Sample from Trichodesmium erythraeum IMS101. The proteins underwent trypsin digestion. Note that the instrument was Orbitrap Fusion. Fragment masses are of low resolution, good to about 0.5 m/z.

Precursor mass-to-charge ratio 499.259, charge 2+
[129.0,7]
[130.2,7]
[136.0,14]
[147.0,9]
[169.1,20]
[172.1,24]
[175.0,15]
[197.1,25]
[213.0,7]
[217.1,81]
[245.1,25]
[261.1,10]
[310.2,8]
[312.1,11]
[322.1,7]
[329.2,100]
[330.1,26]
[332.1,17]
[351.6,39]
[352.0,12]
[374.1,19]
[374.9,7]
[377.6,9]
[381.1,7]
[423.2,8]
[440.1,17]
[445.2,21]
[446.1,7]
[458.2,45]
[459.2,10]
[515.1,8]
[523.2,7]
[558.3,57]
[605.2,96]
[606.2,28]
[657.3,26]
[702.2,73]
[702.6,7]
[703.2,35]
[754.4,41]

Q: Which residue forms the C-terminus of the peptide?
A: R, arginine.

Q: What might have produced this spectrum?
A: (pyro)-QALPFEPGR
ID confidence: 0.99
Next best: none

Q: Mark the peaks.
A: y1+ at 175.0; y3-NH3+ at 312.1; y3+ at 329.2; y6++ at 351.6; y4-H2O+ at 440.1; y4+ at 458.2; y4+ isotope at 459.2; b5-NH3+ at 523.2; y5+ at 605.2; y5+ isotope at 606.2; y6+ at 702.2